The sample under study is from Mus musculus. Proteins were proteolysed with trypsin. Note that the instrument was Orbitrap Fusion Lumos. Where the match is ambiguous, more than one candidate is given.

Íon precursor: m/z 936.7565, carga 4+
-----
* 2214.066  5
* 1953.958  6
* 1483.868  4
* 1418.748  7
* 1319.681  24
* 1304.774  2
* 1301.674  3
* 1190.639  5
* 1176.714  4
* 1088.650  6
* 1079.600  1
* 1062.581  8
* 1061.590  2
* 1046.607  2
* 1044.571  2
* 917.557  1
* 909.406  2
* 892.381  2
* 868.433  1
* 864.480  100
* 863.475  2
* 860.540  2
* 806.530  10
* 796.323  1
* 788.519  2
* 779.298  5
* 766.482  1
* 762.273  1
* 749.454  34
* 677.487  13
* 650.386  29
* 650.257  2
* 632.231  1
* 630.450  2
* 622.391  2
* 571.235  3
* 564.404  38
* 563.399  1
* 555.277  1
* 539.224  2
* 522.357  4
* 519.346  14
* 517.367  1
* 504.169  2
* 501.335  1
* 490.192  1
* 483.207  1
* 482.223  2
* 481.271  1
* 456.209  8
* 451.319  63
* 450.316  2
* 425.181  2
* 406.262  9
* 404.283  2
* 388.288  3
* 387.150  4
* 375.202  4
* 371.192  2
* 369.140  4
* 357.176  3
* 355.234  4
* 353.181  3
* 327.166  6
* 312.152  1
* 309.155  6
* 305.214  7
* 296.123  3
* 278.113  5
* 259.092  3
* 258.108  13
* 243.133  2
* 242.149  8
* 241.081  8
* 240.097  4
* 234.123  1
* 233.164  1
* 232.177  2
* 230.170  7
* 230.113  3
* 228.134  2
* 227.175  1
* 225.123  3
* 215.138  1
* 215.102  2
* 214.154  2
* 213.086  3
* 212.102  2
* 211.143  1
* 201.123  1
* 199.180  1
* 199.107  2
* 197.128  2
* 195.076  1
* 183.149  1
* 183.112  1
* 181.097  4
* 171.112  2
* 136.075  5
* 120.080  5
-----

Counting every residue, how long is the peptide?
Its length is 26 residues.

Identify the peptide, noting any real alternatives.
(tmtpro)-TLMVDPTQEVQENYNFLLQLQEELLK(tmtpro) (prob. 0.99)

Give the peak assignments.
451.319,y1
564.404,y2
677.487,y3
806.530,y4
1176.714,y7
1304.774,y8
406.262,b1
519.346,b2
650.386,b3
749.454,b4
864.480,b5
1062.581,b7
1190.639,b8
1319.681,b9
1418.748,b10
2214.066,b16
788.519,y4-H2O
917.557,y5-H2O
1046.607,y6-NH3
501.335,b2-H2O
1044.571,b7-H2O
1301.674,b9-H2O
622.391,a3
171.112,internal PT-CO
181.097,internal PT-H2O
199.107,internal PT
199.180,internal LL-CO
212.102,internal TQ-H2O
213.086,internal DP
214.154,internal LQ-CO
215.102,internal VD
215.138,internal EL-CO
225.123,internal EL-H2O
227.175,internal LL
228.134,internal VQ
230.113,internal TQ
240.097,internal QE-H2O
241.081,internal EE-H2O
242.149,internal LQ
243.133,internal EL
258.108,internal QE
259.092,internal EE
278.113,internal NY
309.155,internal PTQ-H2O
327.166,internal PTQ
353.181,internal LQE-H2O
355.234,internal LLQ
357.176,internal QEV
369.140,internal QEE-H2O
371.192,internal LQE
375.202,internal NFL
387.150,internal QEE
425.181,internal YNF
456.209,internal PTQE
539.224,internal NYNF
555.277,internal PTQEV
120.080,Imm-F
136.075,Imm-Y
305.214,whole tag